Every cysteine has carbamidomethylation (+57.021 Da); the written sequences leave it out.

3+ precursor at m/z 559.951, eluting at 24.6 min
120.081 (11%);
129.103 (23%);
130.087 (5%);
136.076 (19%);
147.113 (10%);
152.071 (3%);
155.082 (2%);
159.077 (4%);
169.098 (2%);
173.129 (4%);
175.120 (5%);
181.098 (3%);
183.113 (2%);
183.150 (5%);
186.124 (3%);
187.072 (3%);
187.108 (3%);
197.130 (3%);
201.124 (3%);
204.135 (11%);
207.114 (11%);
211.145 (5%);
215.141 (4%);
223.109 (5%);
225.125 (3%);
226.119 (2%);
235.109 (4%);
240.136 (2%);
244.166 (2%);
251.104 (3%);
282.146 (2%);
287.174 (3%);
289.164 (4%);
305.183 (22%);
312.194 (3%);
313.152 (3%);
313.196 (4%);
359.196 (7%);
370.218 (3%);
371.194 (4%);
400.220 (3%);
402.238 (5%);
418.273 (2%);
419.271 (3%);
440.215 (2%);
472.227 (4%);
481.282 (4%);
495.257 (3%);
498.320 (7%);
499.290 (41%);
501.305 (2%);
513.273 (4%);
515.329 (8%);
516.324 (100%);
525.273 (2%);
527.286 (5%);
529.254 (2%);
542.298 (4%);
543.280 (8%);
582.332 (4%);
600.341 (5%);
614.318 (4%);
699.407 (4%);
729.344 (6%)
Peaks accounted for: no assignments
Top candidate: no peptide assigned

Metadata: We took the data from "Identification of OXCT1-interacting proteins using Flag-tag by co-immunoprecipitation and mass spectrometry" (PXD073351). This sample is of Homo sapiens origin. Proteins were proteolysed with trypsin. Fragment spectra were generated by HCD and measured on Q Exactive HF-X.